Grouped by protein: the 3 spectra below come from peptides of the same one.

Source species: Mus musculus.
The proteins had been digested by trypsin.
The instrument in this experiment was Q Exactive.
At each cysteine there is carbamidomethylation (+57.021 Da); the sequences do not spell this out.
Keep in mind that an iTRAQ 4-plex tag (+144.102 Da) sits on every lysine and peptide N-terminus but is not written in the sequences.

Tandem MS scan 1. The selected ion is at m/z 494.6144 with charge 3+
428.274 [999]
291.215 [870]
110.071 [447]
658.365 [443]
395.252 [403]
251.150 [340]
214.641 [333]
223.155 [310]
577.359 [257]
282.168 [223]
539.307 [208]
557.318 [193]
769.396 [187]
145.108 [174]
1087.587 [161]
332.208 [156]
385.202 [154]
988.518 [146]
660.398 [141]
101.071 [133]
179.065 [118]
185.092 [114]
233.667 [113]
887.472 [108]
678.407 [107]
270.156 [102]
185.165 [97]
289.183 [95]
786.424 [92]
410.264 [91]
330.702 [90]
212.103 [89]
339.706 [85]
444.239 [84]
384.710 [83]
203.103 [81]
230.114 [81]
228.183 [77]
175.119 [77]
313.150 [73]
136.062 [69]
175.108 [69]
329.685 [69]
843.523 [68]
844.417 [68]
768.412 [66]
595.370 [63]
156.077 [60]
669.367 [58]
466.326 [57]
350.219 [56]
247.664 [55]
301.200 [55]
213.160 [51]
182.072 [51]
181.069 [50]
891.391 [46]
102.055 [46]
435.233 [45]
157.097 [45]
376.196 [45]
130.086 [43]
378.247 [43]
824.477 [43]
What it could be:
1. HLVTTQTEHK, firm
Peak annotations:
- 101.071: imm Q
- 102.055: imm E
- 110.071: imm H
- 145.108: whole tag
- 175.108: internal TT-CO
- 185.092: internal TT-H2O
- 185.165: internal LV-CO
- 203.103: internal TT
- 212.103: internal TQ-H2O
- 213.160: internal LV
- 214.641: y2++
- 230.114: internal TQ
- 247.664: b3++
- 270.156: y3-H2O++
- 282.168: b1+
- 289.183: b4-H2O++
- 291.215: y1+
- 329.685: y4++
- 339.706: b5-H2O++
- 384.710: y5-H2O++
- 385.202: y5-NH3++
- 395.252: b2+
- 410.264: y2-H2O+
- 428.274: y2+
- 435.233: y6-H2O++
- 444.239: y6++
- 466.326: a3+
- 539.307: y3-H2O+
- 557.318: y3+
- 577.359: b4-H2O+
- 595.370: b4+
- 658.365: y4+
- 678.407: b5-H2O+
- 768.412: y5-H2O+
- 769.396: y5-NH3+
- 786.424: y5+
- 824.477: b6+
- 887.472: y6+
- 988.518: y7+
- 1087.587: y8+

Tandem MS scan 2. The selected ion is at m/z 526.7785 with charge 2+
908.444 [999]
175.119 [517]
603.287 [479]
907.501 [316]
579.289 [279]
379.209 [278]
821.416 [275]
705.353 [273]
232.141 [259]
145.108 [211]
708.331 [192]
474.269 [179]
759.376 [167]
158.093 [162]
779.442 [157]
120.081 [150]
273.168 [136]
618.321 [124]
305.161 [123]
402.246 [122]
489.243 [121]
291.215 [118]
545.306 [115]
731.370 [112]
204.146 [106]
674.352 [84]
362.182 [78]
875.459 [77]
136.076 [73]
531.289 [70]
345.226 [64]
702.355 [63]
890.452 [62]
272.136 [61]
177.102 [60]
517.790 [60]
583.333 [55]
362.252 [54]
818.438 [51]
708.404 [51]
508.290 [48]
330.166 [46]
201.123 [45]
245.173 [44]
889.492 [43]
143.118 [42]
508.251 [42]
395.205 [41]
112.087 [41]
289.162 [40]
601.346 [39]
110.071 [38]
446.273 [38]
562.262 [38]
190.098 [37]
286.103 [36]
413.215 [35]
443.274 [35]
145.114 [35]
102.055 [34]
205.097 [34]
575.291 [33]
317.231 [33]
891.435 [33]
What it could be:
1. SLEAEGFR, firm
Peak annotations:
- 102.055: imm E
- 112.087: imm R-NH3
- 120.081: imm F
- 145.108: whole tag
- 158.093: y1-NH3+
- 175.119: y1+
- 204.146: a1+
- 232.141: b1+
- 305.161: y2-NH3+
- 317.231: a2+
- 345.226: b2+
- 362.182: y3-NH3+
- 379.209: y3+
- 446.273: a3+
- 474.269: b3+
- 508.251: y4+
- 545.306: b4+
- 562.262: y5-NH3+
- 579.289: y5+
- 674.352: b5+
- 708.331: y6+
- 731.370: b6+
- 821.416: y7+

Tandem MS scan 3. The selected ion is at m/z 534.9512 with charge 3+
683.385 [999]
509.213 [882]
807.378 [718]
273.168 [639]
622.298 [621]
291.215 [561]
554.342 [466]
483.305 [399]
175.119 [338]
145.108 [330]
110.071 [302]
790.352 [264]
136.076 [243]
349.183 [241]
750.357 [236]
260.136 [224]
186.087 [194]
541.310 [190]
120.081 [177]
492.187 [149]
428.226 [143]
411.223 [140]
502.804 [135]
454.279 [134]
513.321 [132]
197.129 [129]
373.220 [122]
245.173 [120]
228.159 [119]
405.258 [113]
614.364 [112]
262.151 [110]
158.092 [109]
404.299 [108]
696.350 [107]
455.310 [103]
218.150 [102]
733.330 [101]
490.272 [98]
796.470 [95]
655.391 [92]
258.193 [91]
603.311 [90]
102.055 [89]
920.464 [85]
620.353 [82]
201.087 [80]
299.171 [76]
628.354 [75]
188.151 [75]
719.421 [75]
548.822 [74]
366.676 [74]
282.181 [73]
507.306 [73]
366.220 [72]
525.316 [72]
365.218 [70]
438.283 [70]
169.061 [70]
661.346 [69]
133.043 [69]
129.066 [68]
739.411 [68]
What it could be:
1. QPIAEIGQICSSR, firm
Peak annotations:
- 102.055: imm E
- 133.043: imm C(cam)
- 145.108: whole tag
- 158.092: y1-NH3+
- 175.119: y1+
- 186.087: internal GQ
- 201.087: internal AE
- 245.173: a1+
- 262.151: y2+
- 273.168: b1+
- 282.181: internal PIA
- 299.171: internal IGQ
- 349.183: y3+
- 366.676: y6-H2O++
- 411.223: internal PIAE
- 455.310: a3+
- 483.305: b3+
- 492.187: y4-NH3+
- 509.213: y4+
- 554.342: b4+
- 622.298: y5+
- 655.391: a5+
- 683.385: b5+
- 733.330: y6-NH3+
- 750.357: y6+
- 790.352: y7-NH3+
- 796.470: b6+
- 807.378: y7+
- 920.464: y8+

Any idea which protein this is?
Cysteine desulfurase (Nfs1, Q9Z1J3).

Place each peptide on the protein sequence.
HLVTTQTEHK (150-159), SLEAEGFR (167-174), QPIAEIGQICSSR (215-227).

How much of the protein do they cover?
31 of the 459 residues, or 7%.